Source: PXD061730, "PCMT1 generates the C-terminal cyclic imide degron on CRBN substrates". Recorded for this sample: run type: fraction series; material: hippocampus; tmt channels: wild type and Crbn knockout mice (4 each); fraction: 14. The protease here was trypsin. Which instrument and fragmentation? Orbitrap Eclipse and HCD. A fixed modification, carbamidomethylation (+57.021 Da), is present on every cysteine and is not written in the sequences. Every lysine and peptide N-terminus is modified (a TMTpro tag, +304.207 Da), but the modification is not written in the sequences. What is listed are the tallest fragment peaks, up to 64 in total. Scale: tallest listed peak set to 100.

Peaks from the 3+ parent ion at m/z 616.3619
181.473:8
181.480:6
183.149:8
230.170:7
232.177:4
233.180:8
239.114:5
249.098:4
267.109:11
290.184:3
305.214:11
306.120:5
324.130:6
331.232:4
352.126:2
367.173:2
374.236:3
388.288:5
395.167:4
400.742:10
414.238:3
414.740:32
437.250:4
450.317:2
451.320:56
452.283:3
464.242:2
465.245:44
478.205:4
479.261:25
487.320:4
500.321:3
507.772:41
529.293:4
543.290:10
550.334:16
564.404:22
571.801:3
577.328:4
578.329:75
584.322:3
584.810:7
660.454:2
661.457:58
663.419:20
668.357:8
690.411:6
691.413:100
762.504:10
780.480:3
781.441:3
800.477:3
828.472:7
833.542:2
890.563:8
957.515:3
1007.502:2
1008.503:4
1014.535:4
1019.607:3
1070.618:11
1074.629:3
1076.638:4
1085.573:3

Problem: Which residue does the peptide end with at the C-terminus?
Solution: K = lysine.

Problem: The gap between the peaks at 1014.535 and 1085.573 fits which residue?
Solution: The two peaks differ by 71.038; this matches alanine (A), residue mass 71.037.

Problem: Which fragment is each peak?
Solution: 451.320: y1, 564.404: y2, 661.457: y3, 331.232: y3++, 762.504: y4, 833.542: y5, 890.563: y6, 1019.607: y7, 465.245: b1, 578.329: b2, 691.413: b3, 828.472: b4, 414.740: b4++, 957.515: b5, 479.261: b5++, 1014.535: b6, 507.772: b6++, 1085.573: b7, 543.290: b7++, 584.810: b8-H2O++, 437.250: a1, 550.334: a2, 663.419: a3, 800.477: a4, 239.114: HE-CO internal, 249.098: HE-H2O internal, 267.109: HE internal, 306.120: HEG-H2O internal, 324.130: HEG internal, 395.167: HEGA internal, 305.214: cleaved tag

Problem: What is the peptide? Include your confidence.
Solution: CLIHEGATPIK [near certain]

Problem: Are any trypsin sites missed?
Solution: Count: 0.

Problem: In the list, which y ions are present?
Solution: y1, y2, y3, y4, y5, y6 and y7.

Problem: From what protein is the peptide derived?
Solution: Basement membrane-specific heparan sulfate proteoglycan core protein (Hspg2, E9PZ16, Mus musculus), residues 3040 to 3050.